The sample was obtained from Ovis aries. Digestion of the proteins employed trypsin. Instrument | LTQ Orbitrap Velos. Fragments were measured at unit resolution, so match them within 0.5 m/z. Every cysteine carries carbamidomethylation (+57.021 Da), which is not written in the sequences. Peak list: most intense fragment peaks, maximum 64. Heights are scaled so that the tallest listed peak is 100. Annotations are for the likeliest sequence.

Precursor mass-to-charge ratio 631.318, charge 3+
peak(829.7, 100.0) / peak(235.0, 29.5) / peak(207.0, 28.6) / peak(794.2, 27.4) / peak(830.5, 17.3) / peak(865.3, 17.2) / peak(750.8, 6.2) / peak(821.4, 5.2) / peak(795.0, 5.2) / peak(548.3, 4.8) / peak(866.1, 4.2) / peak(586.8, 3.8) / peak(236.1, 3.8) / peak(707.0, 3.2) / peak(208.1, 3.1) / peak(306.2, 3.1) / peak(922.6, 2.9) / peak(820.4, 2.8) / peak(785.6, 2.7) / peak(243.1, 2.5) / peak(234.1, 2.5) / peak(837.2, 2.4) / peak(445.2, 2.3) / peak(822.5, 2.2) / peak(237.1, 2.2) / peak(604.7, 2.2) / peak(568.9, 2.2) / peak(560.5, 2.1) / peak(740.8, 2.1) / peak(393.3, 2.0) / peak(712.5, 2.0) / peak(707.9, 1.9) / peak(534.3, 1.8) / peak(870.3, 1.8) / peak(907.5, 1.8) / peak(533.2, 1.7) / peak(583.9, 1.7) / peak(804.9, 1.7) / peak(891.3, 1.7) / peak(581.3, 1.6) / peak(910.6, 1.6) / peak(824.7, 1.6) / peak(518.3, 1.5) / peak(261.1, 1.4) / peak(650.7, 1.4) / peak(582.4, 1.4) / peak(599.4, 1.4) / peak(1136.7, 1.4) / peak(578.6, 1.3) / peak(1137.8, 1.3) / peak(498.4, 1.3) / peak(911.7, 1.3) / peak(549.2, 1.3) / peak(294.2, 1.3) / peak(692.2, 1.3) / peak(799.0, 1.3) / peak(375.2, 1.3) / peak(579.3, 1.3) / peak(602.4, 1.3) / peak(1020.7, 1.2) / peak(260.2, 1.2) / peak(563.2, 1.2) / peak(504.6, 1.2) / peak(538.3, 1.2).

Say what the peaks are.
* 234.1 = y2 +SK
* 548.3 = y4 +WK
* 821.4 = y7 +GSE
* 568.9 = y10^2 +TLT
* 707.0 = y12^2 +YL
* 794.2 = y14^2 +SS
* 865.3 = y16^2 +AA
* 235.0 = b2 +YA
* 306.2 = b3 +A
* 820.4 = y15-18^2
* 207.0 = a2
* 829.7 = y15^2 or b15^2
* 549.2 = y4 isotope
* 822.5 = y7 isotope

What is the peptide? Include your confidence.
YAASSYLTLTGSEWKSK (prob. 99%)

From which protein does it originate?
Ig-like domain-containing protein (JEQ12_007521, A0A836CU14), residues 415 to 431; number of other genes with the same peptide: 1.

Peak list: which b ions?
b2 and b3.